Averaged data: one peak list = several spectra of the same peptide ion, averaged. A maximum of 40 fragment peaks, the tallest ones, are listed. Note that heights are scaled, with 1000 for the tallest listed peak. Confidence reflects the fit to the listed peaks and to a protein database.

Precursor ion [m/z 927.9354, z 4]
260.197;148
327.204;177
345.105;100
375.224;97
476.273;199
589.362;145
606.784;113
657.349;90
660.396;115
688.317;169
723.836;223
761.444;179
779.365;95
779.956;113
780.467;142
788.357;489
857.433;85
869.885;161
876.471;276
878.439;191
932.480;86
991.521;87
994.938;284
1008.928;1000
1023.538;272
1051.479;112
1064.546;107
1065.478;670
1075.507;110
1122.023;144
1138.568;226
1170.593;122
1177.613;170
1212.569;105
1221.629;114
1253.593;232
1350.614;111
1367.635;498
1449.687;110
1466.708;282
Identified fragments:
* 260.197 = y2
* 327.204 = int(IVN)
* 345.105 = int(NDD)
* 375.224 = y3
* 476.273 = y4
* 589.362 = y5
* 606.784 = b11++
* 657.349 = b6
* 660.396 = y6
* 688.317 = b12++
* 723.836 = b13++
* 761.444 = y7
* 788.357 = b14++
* 857.433 = b8
* 869.885 = b15++
* 876.471 = y8
* 1008.928 = b17++
* 1023.538 = y9
* 1065.478 = b18++
* 1075.507 = b10
* 1122.023 = b19++
* 1138.568 = y10
* 1212.569 = b11
* 1253.593 = y11
* 1350.614 = y12-NH3
* 1367.635 = y12
* 1449.687 = y13-NH3
* 1466.708 = y13
Likeliest peptide: RMAQAVAEMSHYAEYDYLIVNDDFDTALTDLK
Confidence: near certain
Alternatives: none
Modifications: none
Matched intensity: 80%
Protein match: Guanylate kinase (gmk, P60546)
Protein positions: 149-180
Taxon: Escherichia coli

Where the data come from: Origin (species): Escherichia coli. Fragmentation mode: HCD.